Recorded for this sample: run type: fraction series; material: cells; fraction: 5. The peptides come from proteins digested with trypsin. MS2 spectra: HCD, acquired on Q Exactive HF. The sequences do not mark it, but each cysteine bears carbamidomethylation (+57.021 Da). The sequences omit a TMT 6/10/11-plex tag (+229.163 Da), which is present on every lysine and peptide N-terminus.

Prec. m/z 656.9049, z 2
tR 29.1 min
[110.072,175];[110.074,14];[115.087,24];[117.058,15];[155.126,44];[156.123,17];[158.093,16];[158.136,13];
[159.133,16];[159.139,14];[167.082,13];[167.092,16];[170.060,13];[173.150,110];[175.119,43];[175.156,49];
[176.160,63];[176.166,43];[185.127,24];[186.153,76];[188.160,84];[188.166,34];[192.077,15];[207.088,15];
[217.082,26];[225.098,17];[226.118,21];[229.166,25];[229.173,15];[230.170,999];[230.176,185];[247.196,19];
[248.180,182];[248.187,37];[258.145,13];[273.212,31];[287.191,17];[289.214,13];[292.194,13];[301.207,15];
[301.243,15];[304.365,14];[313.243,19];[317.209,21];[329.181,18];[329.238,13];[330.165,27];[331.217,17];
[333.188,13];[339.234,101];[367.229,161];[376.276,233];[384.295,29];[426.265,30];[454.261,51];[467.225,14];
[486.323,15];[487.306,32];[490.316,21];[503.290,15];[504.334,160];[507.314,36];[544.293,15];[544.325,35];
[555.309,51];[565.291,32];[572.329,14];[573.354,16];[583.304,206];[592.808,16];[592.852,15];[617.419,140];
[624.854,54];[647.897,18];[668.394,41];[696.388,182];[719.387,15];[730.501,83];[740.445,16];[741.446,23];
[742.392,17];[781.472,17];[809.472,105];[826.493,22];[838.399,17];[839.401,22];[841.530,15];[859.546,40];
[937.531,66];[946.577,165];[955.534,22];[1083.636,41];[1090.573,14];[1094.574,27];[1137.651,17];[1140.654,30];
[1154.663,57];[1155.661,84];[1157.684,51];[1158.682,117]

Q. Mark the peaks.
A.
y1 +K: 376.28
y2 +Q: 504.33
y3 +L: 617.42
y4 +L: 730.50
y5 +E: 859.55
y6 +S: 946.58
b1 +H: 367.23
b2 +S: 454.26
b3 +E: 583.30
b4 +L: 696.39
b5 +L: 809.47
b6 +Q: 937.53
y2-H2O: 486.32
y2-NH3: 487.31
y5-H2O: 841.53
b3-H2O: 565.29
a1: 339.23
a2: 426.27
a3: 555.31
a4: 668.39
a5: 781.47
precursor-H2O^2: 647.90
internal SEL: 330.17
imm H: 110.07
intact tag: 230.17

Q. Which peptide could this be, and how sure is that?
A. HSELLQK - 99%

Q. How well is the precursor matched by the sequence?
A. The calculated value is m/z 656.9031, and the resulting error is +2.8 ppm.

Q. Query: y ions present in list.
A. y1, y2, y3, y4, y5 and y6.

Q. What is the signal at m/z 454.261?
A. What appears at m/z 454.261 is b2, namely the first 2 residues (HS), charge 1+.